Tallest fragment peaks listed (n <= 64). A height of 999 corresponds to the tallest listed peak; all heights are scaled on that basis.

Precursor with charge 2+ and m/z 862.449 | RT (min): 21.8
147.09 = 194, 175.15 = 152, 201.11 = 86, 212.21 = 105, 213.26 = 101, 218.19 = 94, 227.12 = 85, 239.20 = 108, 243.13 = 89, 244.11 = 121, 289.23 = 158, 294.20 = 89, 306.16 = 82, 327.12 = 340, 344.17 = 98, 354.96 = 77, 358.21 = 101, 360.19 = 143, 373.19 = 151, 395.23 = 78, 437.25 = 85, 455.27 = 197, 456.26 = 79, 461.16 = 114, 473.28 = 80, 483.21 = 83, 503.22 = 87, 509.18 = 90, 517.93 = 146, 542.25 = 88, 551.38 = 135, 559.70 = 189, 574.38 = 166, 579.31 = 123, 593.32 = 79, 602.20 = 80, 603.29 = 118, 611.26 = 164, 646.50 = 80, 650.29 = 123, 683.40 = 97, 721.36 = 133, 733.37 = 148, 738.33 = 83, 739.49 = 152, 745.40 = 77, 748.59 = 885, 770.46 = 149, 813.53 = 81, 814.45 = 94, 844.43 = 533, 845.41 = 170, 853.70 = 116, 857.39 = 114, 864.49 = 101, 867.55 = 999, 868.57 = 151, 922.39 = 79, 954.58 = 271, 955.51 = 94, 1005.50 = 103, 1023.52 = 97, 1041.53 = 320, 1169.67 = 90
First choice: LDPGGDQSSPPVTLAAAK - 0.99
Elemental formula: C74H122N20O27
Calculated monoisotopic mass: 1722.8788 Da
Cleavages seen: 12 of 17
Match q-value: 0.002
Protein: Integrin alpha-3 (Itga3, Q62470)
Location: 879-896
Protein's organism: Mus musculus
Precursor neutral mass: 1722.883 Da
Cleavage: one end was not made by the enzyme
Stretches of unproven order: L1-D2, P3-D6, P11-V12
Peak labels:
147.09 = 194 = y1, 175.15 = 152 = ?, 201.11 = 86 = a2 or y2-NH3, 212.21 = 105 = ?, 213.26 = 101 = ?, 218.19 = 94 = y2, 227.12 = 85 = ?, 239.20 = 108 = ?, 243.13 = 89 = ?, 244.11 = 121 = ?, 289.23 = 158 = y3, 294.20 = 89 = ?, 306.16 = 82 = ?, 327.12 = 340 = ?, 344.17 = 98 = ?, 354.96 = 77 = ?, 358.21 = 101 = ?, 360.19 = 143 = y4, 373.19 = 151 = ?, 395.23 = 78 = ?, 437.25 = 85 = ?, 455.27 = 197 = y5-H2O, 456.26 = 79 = ?, 461.16 = 114 = ?, 473.28 = 80 = y5, 483.21 = 83 = ?, 503.22 = 87 = ?, 509.18 = 90 = ?, 517.93 = 146 = ?, 542.25 = 88 = ?, 551.38 = 135 = ?, 559.70 = 189 = ?, 574.38 = 166 = y6, 579.31 = 123 = ?, 593.32 = 79 = ?, 602.20 = 80 = ?, 603.29 = 118 = ?, 611.26 = 164 = ?, 646.50 = 80 = ?, 650.29 = 123 = ?, 683.40 = 97 = b7, 721.36 = 133 = ?, 733.37 = 148 = ?, 738.33 = 83 = ?, 739.49 = 152 = ?, 745.40 = 77 = ?, 748.59 = 885 = y16++, 770.46 = 149 = y8, 813.53 = 81 = ?, 814.45 = 94 = ?, 844.43 = 533 = ?, 845.41 = 170 = ?, 853.70 = 116 = precursor-H2O++, 857.39 = 114 = b9, 864.49 = 101 = ?, 867.55 = 999 = y9, 868.57 = 151 = y9 isotope, 922.39 = 79 = ?, 954.58 = 271 = y10, 955.51 = 94 = y10 isotope, 1005.50 = 103 = ?, 1023.52 = 97 = a11 or y11-H2O, 1041.53 = 320 = y11, 1169.67 = 90 = y12

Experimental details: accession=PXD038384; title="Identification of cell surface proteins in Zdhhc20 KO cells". The sample was taken from Mus musculus. The sample: material: pancreatic cancer cells; genotype: wild type (parental); extract: cell surface biotinylation enrichment. Peptides were produced with trypsin as the protease. Fragmentation was carried out by HCD, with Orbitrap Fusion Lumos as the instrument. Fragment m/z values are accurate only to about 0.5.